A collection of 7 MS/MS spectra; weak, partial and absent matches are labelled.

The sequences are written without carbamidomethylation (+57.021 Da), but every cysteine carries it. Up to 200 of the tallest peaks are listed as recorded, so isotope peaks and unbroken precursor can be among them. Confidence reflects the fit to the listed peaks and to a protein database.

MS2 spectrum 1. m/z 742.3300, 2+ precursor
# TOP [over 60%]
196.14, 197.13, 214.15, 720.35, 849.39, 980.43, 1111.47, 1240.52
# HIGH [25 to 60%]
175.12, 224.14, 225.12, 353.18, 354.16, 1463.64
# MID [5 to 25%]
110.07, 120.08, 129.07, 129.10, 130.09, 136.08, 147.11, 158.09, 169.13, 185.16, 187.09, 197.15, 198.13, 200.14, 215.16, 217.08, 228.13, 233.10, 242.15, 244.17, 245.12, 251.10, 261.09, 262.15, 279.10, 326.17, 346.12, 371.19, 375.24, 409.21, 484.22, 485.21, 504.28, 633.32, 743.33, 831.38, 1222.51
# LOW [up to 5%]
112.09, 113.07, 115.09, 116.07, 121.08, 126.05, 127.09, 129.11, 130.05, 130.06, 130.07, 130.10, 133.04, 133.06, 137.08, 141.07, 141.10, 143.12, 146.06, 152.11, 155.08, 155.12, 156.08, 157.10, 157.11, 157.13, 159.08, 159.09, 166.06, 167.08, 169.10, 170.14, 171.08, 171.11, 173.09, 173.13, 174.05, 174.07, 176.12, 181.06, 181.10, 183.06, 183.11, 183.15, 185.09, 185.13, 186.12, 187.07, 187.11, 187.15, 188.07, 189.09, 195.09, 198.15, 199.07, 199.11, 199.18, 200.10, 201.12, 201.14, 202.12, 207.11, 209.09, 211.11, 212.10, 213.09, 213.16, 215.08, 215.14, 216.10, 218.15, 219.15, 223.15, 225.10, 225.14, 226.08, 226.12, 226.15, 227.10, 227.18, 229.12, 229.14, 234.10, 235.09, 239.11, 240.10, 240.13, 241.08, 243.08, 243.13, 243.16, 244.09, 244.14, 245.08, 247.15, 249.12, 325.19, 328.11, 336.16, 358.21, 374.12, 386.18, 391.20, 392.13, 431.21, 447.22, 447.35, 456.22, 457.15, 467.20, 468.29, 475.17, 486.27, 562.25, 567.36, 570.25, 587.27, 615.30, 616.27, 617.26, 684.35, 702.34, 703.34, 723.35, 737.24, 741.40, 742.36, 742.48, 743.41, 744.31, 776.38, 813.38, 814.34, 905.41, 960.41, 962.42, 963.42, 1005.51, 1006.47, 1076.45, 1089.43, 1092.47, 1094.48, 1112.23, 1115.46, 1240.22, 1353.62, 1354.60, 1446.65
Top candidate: QIEMMESEELSR picked at isotope +2 (high)
Modified residues: none
Marked peaks:
m/z 112.09: immonium R-NH3
m/z 129.11: immonium R
m/z 157.11: y1-H2O
m/z 158.09: y1-NH3
m/z 173.13: LS-CO internal
m/z 175.12: y1
m/z 176.12: y1 isotope
m/z 183.11: LS-H2O internal
m/z 189.09: ES-CO internal
m/z 199.07: ES-H2O internal
m/z 201.12: LS internal
m/z 214.15: a2
m/z 215.14: IE-CO internal
m/z 215.16: a2 isotope
m/z 217.08: ES internal
m/z 224.14: b2-H2O
m/z 225.12: b2-NH3
m/z 225.14: b2-H2O isotope
m/z 226.12: b2-NH3 isotope
m/z 233.10: EM-CO internal
m/z 234.10: EM-CO internal isotope
m/z 242.15: b2
m/z 243.08: EM-H2O internal
m/z 243.13: IE internal
m/z 243.16: b2 isotope
m/z 244.14: IE internal isotope
m/z 245.12: y2-NH3
m/z 261.09: EM internal
m/z 262.15: y2
m/z 328.11: ESE-H2O internal
m/z 346.12: ESE internal
m/z 353.18: b3-H2O
m/z 354.16: b3-NH3
m/z 358.21: y3-NH3
m/z 371.19: b3
m/z 374.12: EMM-H2O internal
m/z 375.24: y3
m/z 392.13: EMM internal
m/z 475.17: ESEE internal
m/z 484.22: b4-H2O
m/z 485.21: b4-NH3
m/z 486.27: y4-H2O
m/z 504.28: y4
m/z 633.32: y5
m/z 702.34: y6-H2O
m/z 703.34: y6-H2O isotope
m/z 720.35: y6
m/z 744.31: b6-H2O
m/z 831.38: y7-H2O
m/z 849.39: y7
m/z 962.42: y8-H2O
m/z 963.42: y8-H2O isotope
m/z 980.43: y8
m/z 1089.43: b9-H2O
m/z 1111.47: y9
m/z 1222.51: y10-H2O
m/z 1240.52: y10

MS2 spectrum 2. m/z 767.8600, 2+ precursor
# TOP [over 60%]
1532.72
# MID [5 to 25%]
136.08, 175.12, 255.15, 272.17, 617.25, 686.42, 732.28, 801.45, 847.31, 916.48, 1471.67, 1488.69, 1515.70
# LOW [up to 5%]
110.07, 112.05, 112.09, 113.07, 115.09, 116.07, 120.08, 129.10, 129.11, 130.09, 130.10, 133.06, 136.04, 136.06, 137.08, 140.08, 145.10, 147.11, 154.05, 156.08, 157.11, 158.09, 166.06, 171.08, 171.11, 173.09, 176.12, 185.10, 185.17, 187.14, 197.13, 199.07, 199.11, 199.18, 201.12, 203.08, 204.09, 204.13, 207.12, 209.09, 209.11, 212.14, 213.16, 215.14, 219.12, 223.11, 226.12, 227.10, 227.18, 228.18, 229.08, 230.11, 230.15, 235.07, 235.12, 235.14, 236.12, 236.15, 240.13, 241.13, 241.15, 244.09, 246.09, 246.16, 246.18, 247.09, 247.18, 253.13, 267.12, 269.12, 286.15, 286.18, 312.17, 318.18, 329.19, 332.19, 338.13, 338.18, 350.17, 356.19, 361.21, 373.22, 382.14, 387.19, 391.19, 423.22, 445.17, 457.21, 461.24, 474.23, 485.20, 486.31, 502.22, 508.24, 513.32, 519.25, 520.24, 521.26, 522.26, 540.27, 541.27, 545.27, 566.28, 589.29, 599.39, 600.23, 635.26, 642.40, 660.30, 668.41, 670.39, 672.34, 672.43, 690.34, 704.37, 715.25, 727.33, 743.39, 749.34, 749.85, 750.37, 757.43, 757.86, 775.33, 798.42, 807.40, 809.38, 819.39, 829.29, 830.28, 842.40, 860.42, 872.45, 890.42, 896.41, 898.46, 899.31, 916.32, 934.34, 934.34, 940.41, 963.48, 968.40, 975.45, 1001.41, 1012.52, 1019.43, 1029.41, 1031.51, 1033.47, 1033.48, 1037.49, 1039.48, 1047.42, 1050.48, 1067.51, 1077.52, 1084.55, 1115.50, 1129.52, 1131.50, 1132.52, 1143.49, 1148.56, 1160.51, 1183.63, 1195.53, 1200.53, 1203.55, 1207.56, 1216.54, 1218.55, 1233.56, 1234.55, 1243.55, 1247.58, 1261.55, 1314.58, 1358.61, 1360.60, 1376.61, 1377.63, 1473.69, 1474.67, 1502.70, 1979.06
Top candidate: RESEDDDSLLTPR picked at isotope +2 (high)
Modified residues: none
Marked peaks:
m/z 112.09: immonium R-NH3
m/z 129.11: a1
m/z 157.11: y1-H2O
m/z 158.09: y1-NH3
m/z 175.12: y1
m/z 176.12: y1 isotope
m/z 255.15: y2-NH3
m/z 269.12: b2-NH3
m/z 272.17: y2
m/z 286.15: b2
m/z 356.19: y3-NH3
m/z 373.22: y3
m/z 474.23: a4
m/z 485.20: b4-NH3
m/z 486.31: y4
m/z 502.22: b4
m/z 599.39: y5
m/z 600.23: b5-NH3
m/z 617.25: b5
m/z 668.41: y6-H2O
m/z 686.42: y6
m/z 715.25: b6-NH3
m/z 732.28: b6
m/z 757.86: parent-H2O++
m/z 801.45: y7
m/z 829.29: b7-H2O
m/z 830.28: b7-NH3
m/z 847.31: b7
m/z 898.46: y8-H2O
m/z 916.32: b8-H2O
m/z 916.48: y8
m/z 934.34: b8
m/z 1019.43: a9
m/z 1029.41: b9-H2O
m/z 1031.51: y9
m/z 1047.42: b9
m/z 1132.52: a10
m/z 1143.49: b10-NH3
m/z 1160.51: b10
m/z 1233.56: a11
m/z 1243.55: b11-H2O
m/z 1247.58: y11
m/z 1261.55: b11
m/z 1358.61: b12
m/z 1376.61: y12
m/z 1377.63: y12 isotope
m/z 1532.72: parent

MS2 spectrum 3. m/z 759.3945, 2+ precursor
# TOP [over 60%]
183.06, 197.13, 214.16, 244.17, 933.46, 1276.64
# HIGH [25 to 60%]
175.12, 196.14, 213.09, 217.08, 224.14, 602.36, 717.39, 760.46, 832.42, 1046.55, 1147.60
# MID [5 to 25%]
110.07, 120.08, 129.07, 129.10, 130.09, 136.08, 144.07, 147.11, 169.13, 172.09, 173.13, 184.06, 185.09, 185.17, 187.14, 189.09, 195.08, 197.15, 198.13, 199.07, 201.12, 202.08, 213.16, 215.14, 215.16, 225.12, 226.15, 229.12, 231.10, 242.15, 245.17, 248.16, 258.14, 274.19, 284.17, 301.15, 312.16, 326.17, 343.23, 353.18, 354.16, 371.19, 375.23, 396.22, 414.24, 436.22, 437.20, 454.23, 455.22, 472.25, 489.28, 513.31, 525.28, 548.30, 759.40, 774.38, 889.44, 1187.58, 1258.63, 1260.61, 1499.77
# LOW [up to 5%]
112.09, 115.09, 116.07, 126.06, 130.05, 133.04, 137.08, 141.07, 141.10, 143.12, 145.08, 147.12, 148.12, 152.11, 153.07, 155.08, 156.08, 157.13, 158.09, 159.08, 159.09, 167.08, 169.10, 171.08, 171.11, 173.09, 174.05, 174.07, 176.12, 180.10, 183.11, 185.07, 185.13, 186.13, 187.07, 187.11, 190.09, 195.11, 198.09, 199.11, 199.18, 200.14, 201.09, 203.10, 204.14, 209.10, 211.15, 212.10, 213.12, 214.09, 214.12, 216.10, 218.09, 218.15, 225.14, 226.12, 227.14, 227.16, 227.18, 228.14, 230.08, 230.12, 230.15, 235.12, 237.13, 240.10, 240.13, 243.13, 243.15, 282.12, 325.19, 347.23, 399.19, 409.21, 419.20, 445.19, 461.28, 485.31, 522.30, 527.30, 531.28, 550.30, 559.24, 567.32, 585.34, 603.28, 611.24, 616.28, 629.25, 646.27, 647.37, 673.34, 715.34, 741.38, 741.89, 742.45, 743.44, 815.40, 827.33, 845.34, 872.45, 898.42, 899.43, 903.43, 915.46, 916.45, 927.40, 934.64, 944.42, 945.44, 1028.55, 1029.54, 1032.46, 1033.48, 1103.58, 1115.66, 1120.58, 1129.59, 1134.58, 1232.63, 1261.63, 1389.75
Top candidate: QIETLTN[Deamidated]DLNTVR (very high)
Modified residues: deamidation on N7
Marked peaks:
m/z 112.09: immonium R-NH3
m/z 158.09: y1-NH3
m/z 173.13: TV-CO internal
m/z 175.12: y1
m/z 176.12: y1 isotope
m/z 183.11: TV-H2O internal
m/z 187.14: TL-CO internal
m/z 189.09: TN[Deamidated]-CO internal
m/z 190.09: TN[Deamidated]-CO internal isotope
m/z 197.13: TL-H2O internal
m/z 198.09: NT-H2O internal
m/z 198.13: TL-H2O internal isotope
m/z 199.07: TN[Deamidated]-H2O internal
m/z 200.14: LN-CO internal
m/z 201.12: TV internal
m/z 203.10: ET-CO internal
m/z 213.09: ET-H2O internal
m/z 214.09: ET-H2O internal isotope
m/z 214.16: a2
m/z 215.14: TL internal
m/z 215.16: a2 isotope
m/z 216.10: NT internal
m/z 217.08: TN[Deamidated] internal
m/z 218.09: TN[Deamidated] internal isotope
m/z 224.14: b2-H2O
m/z 225.12: b2-NH3
m/z 225.14: b2-H2O isotope
m/z 228.14: LN internal
m/z 229.12: DL internal
m/z 231.10: ET internal
m/z 242.15: b2
m/z 243.15: b2 isotope
m/z 274.19: y2
m/z 353.18: b3-H2O
m/z 354.16: b3-NH3
m/z 371.19: b3
m/z 375.23: y3
m/z 445.19: LTN[Deamidated]D internal
m/z 454.23: b4-H2O
m/z 455.22: b4-NH3
m/z 489.28: y4
m/z 585.34: y5-NH3
m/z 602.36: y5
m/z 717.39: y6
m/z 759.40: parent++
m/z 832.42: y7
m/z 898.42: b8-H2O
m/z 915.46: y8-H2O
m/z 933.46: y8
m/z 1046.55: y9
m/z 1129.59: y10-H2O
m/z 1147.60: y10
m/z 1258.63: y11-H2O
m/z 1276.64: y11

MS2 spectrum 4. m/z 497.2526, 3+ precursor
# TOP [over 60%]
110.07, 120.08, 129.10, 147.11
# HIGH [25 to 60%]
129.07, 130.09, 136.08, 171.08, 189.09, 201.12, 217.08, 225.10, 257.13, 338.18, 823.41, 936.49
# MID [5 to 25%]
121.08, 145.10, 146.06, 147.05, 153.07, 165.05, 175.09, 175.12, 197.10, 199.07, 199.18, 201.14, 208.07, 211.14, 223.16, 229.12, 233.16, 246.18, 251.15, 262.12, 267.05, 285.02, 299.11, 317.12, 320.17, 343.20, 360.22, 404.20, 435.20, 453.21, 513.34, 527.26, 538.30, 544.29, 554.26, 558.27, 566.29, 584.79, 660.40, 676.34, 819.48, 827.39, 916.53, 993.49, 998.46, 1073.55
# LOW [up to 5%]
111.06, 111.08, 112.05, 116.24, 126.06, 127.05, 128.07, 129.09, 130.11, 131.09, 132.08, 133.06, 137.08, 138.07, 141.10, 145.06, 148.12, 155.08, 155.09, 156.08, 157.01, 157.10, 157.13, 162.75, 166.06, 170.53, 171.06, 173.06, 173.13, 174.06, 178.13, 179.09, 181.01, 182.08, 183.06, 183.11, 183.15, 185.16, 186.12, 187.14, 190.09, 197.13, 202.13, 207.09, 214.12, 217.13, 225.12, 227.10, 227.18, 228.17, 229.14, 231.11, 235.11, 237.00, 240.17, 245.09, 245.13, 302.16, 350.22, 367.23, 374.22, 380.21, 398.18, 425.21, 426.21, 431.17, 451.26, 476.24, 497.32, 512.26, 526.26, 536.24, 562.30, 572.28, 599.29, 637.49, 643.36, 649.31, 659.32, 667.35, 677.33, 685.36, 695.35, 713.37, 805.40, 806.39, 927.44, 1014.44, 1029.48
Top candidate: TDLSHLFNW[Oxidation]NVK (high)
Modified residues: oxidation on W9
Marked peaks:
m/z 110.07: immonium H
m/z 111.08: immonium H isotope
m/z 120.08: immonium F
m/z 121.08: immonium F isotope
m/z 129.10: y1-H2O
m/z 130.09: y1-NH3
m/z 130.11: y1-H2O isotope
m/z 131.09: y1-NH3 isotope
m/z 147.11: y1
m/z 148.12: y1 isotope
m/z 189.09: a2
m/z 190.09: a2 isotope
m/z 199.07: b2-H2O
m/z 217.08: b2
m/z 228.17: y2-H2O
m/z 246.18: y2
m/z 320.17: LSH-H2O internal
m/z 338.18: LSH internal
m/z 343.20: y3-NH3
m/z 360.22: y3
m/z 431.17: NW[Oxidation]N internal
m/z 451.26: LSHL internal
m/z 453.21: DLSH internal
m/z 526.26: a5
m/z 536.24: b5-H2O
m/z 544.29: y4-H2O
m/z 554.26: b5
m/z 562.30: y4
m/z 572.28: y9-NH3++
m/z 667.35: b6
m/z 676.34: y5
m/z 823.41: y6
m/z 936.49: y7
m/z 1073.55: y8

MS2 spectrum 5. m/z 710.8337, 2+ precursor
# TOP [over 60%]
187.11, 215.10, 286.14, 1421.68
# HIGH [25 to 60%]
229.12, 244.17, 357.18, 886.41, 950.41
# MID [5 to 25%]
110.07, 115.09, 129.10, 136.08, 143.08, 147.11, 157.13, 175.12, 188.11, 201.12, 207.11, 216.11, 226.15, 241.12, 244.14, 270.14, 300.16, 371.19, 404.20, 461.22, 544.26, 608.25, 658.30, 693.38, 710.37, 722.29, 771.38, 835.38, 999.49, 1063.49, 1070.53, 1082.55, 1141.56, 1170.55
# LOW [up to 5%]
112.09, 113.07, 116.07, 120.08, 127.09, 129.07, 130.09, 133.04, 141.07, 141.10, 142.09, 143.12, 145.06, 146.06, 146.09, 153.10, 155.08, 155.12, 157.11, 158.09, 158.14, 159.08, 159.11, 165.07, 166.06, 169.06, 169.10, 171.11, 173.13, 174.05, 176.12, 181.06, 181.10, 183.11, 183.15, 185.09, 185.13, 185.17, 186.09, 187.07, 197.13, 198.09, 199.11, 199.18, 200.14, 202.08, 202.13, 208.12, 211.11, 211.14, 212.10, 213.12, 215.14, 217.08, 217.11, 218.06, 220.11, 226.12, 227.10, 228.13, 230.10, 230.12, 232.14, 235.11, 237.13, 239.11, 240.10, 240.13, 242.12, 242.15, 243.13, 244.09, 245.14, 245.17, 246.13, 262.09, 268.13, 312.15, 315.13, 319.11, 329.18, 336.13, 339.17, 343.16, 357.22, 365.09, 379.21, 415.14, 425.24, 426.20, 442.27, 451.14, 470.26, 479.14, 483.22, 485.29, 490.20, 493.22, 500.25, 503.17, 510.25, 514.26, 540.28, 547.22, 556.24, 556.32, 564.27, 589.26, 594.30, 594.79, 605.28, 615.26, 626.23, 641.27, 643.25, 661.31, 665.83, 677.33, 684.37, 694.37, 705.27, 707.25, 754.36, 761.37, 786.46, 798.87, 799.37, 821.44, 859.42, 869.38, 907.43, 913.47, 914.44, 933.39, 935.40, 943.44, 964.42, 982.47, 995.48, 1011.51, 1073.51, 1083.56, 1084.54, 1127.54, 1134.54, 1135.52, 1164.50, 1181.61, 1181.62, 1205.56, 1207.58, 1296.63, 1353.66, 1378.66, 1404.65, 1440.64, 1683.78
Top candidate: DVAAIDINM[Oxidation]GCPK picked at isotope +1 (very high)
Modified residues: oxidation on M9
Marked peaks:
m/z 115.09: AA-CO internal
m/z 129.10: y1-H2O
m/z 130.09: y1-NH3
m/z 133.04: immonium C(cam)
m/z 143.08: AA internal
m/z 143.12: VA-CO internal
m/z 147.11: y1
m/z 157.13: AI-CO internal
m/z 158.14: AI-CO internal isotope
m/z 171.11: VA internal
m/z 185.13: AI internal
m/z 187.11: a2
m/z 188.11: a2 isotope
m/z 200.14: IN-CO internal
m/z 201.12: ID-CO internal
m/z 202.13: ID-CO internal isotope
m/z 215.10: b2
m/z 216.11: b2 isotope
m/z 218.06: GC internal
m/z 226.15: y2-H2O
m/z 228.13: IN internal
m/z 229.12: ID internal
m/z 230.12: ID internal isotope
m/z 242.15: VAA internal
m/z 244.17: y2
m/z 245.17: y2 isotope
m/z 262.09: NM[Oxidation] internal
m/z 268.13: b3-H2O
m/z 286.14: b3
m/z 300.16: AID internal
m/z 319.11: NM[Oxidation]G internal
m/z 329.18: a4
m/z 339.17: b4-H2O
m/z 343.16: DIN internal
m/z 357.18: b4
m/z 365.09: M[Oxidation]GC internal
m/z 371.19: AAID internal
m/z 404.20: y3
m/z 442.27: a5
m/z 461.22: y4
m/z 470.26: b5
m/z 479.14: NM[Oxidation]GC internal
m/z 490.20: DINM[Oxidation] internal
m/z 544.26: y5-CH4SO
m/z 608.25: y5
m/z 658.30: y6-CH4SO
m/z 705.27: y6-NH3
m/z 722.29: y6
m/z 771.38: y7-CH4SO
m/z 835.38: y7
m/z 886.41: y8-CH4SO
m/z 950.41: y8
m/z 999.49: y9-CH4SO
m/z 1063.49: y9
m/z 1070.53: y10-CH4SO
m/z 1134.54: y10
m/z 1141.56: y11-CH4SO
m/z 1205.56: y11

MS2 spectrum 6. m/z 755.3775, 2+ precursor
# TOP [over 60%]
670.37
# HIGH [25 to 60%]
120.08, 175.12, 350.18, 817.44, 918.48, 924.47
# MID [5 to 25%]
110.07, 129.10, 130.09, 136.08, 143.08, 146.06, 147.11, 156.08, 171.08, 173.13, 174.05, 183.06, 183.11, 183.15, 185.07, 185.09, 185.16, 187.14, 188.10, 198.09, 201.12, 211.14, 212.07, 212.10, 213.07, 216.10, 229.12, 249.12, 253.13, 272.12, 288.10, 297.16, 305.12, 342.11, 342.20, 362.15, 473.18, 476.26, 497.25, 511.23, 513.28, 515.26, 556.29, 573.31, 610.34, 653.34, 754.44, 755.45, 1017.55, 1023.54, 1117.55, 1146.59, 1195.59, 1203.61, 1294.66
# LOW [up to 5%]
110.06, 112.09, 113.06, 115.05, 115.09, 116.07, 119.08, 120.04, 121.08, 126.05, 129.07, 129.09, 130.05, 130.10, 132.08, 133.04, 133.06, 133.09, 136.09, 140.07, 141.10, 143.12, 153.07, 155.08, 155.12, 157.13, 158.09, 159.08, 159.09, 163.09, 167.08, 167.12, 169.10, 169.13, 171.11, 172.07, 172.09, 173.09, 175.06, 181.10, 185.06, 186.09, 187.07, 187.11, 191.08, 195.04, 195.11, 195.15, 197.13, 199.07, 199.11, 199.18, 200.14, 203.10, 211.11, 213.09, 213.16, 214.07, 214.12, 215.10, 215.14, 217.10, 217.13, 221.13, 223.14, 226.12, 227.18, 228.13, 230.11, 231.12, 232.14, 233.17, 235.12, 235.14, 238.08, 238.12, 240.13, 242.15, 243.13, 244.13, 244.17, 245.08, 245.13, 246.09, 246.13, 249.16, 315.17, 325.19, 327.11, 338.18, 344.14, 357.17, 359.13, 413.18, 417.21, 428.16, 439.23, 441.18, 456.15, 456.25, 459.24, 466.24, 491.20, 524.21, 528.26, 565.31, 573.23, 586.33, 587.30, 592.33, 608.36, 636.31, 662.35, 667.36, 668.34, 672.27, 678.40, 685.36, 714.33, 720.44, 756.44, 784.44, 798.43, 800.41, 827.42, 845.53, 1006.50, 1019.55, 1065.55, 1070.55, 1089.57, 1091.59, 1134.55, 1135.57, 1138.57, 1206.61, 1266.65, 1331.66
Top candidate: NTVGDVPLWW[Trp->Kynurenin]YR (moderate); else NTVGDVPLW[Trp->Kynurenin]WYR (very low)
The doubt is over which residue is modified.
Marked peaks for the first candidate:
m/z 112.09: immonium R-NH3
m/z 136.08: immonium Y
m/z 158.09: y1-NH3
m/z 159.09: immonium W
m/z 175.12: y1
m/z 188.10: a2
m/z 198.09: b2-H2O
m/z 199.07: b2-NH3
m/z 216.10: b2
m/z 217.10: b2 isotope
m/z 297.16: b3-H2O
m/z 315.17: b3
m/z 338.18: y2
m/z 511.23: y3-NH3
m/z 714.33: y4
m/z 827.42: y5
m/z 924.47: y6
m/z 1023.54: y7
m/z 1138.57: y8
m/z 1195.59: y9
m/z 1294.66: y10

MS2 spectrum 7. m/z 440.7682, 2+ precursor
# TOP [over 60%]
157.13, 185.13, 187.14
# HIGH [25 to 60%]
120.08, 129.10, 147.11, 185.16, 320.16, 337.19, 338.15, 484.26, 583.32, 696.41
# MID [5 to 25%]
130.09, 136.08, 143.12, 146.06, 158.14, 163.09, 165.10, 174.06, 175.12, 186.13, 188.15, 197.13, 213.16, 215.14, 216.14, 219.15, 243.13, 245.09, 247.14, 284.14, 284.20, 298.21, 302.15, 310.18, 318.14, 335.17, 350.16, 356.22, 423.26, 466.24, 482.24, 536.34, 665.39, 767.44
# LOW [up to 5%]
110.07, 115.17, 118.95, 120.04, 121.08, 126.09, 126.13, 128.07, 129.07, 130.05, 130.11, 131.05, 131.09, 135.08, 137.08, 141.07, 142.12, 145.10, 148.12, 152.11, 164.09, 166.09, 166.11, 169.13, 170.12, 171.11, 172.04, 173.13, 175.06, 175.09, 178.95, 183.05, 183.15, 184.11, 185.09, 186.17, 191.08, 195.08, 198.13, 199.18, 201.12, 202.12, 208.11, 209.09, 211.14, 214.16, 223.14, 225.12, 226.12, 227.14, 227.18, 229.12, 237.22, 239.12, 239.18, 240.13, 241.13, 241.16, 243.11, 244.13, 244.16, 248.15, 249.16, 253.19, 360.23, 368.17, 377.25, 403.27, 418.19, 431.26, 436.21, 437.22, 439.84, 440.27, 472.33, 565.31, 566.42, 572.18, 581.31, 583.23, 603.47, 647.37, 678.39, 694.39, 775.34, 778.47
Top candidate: LALVFW[Trp->Kynurenin]K (high)
Modified residues: oxidation to kynurenine on W6
Marked peaks:
m/z 120.08: immonium F
m/z 121.08: immonium F isotope
m/z 129.10: y1-H2O
m/z 130.09: y1-NH3
m/z 130.11: y1-H2O isotope
m/z 131.09: y1-NH3 isotope
m/z 147.11: y1
m/z 148.12: y1 isotope
m/z 157.13: a2
m/z 158.14: a2 isotope
m/z 185.13: b2
m/z 185.16: LV-CO internal
m/z 186.13: b2 isotope
m/z 186.17: LV-CO internal isotope
m/z 213.16: LV internal
m/z 214.16: LV internal isotope
m/z 219.15: VF-CO internal
m/z 247.14: VF internal
m/z 248.15: VF internal isotope
m/z 284.20: ALV internal
m/z 298.21: b3
m/z 320.16: y2-NH3
m/z 337.19: y2
m/z 338.15: FW[Trp->Kynurenin] internal
m/z 360.23: LVF internal
m/z 431.26: ALVF internal
m/z 437.22: VFW[Trp->Kynurenin] internal
m/z 466.24: y3-H2O
m/z 484.26: y3
m/z 583.32: y4
m/z 696.41: y5
m/z 767.44: y6

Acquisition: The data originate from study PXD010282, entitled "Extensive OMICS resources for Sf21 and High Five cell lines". Species listed for the study: Spodoptera frugiperda and Trichoplusia ni. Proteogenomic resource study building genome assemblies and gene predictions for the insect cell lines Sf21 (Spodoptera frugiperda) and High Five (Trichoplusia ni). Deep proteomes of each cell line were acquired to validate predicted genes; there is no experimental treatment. Protease used: trypsin. Fragment m/z values are singly charged equivalents where a charge could be assigned, and as recorded otherwise.